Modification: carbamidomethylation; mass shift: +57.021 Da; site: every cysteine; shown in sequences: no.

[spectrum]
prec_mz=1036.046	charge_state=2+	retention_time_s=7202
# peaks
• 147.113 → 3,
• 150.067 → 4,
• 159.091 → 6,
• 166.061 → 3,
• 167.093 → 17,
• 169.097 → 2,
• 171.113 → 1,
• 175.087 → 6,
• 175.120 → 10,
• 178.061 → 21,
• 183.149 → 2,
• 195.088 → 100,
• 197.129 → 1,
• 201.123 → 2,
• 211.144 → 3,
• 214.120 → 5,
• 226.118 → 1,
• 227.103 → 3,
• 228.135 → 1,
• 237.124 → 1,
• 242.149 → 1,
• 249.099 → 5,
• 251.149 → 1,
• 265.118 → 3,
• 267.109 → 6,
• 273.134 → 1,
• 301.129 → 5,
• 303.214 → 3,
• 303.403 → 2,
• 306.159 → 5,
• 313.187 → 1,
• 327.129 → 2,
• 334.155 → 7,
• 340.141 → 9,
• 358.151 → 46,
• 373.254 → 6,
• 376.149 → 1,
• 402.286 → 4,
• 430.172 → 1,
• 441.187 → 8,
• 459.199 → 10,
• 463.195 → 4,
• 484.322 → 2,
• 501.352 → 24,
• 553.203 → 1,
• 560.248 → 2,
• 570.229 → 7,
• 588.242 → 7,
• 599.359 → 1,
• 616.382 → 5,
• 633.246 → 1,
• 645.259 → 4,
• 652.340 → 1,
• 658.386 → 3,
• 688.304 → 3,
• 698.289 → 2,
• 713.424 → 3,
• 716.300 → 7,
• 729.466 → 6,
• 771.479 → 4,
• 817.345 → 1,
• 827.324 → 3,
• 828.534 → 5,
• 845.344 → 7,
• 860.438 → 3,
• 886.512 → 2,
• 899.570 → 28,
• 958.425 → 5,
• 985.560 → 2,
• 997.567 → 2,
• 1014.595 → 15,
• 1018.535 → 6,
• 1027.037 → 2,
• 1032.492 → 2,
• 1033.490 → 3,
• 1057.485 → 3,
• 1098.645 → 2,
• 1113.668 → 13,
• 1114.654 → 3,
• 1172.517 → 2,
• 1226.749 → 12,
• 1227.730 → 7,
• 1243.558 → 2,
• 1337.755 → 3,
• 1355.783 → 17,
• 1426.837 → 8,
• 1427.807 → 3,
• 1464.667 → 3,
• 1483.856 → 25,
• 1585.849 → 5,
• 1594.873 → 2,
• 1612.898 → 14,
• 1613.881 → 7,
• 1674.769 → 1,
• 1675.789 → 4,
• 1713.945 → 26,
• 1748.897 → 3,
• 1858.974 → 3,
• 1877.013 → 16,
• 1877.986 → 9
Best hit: GHYTEGAELVDAVLDVVRK
Certainty: confident, 99%
Modified residues: none; Monoisotopic mass: 2070.0746 Da; Cleavages seen: 17 of 18; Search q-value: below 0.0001; Protein: Tubulin beta 4A class IVa (TUBB4A, A0ABI8ASP1); Measured neutral mass: 2070.077 Da; Residues whose order the peaks leave open: G1-H2
Identified fragments:
147.113 y1
167.093 a2
171.113 AV internal
195.088 b2
237.124 YT-CO internal
265.118 YT internal
273.134 HY-CO internal
301.129 HY internal
303.214 y2
340.141 b3-H2O
358.151 b3
402.286 y3
441.187 b4-H2O
459.199 b4
484.322 y4-NH3
501.352 y4
560.248 a5
570.229 b5-H2O
588.242 b5
599.359 y5-NH3
616.382 y5
645.259 b6
688.304 a7
698.289 b7-H2O
716.300 b7
729.466 y6
817.345 a8
827.324 b8-H2O
828.534 y7
845.344 b8
899.570 y8
958.425 b9
997.567 y9-NH3
1014.595 y9
1027.037 precursor-H2O++
1057.485 b10
1113.668 y10
1172.517 b11
1226.749 y11
1243.558 b12
1355.783 y12
1426.837 y13
1483.856 y14
1594.873 y15-H2O
1612.898 y15
1713.945 y16
1858.974 y17-H2O
1877.013 y17

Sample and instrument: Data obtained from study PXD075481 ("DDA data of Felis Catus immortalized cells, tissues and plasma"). Material from Felis catus was analysed. Conditions of this sample: material: brain tissue; health: healthy. The peptides result from digestion with trypsin. Spectra were acquired by HCD fragmentation; the instrument was Q Exactive HF.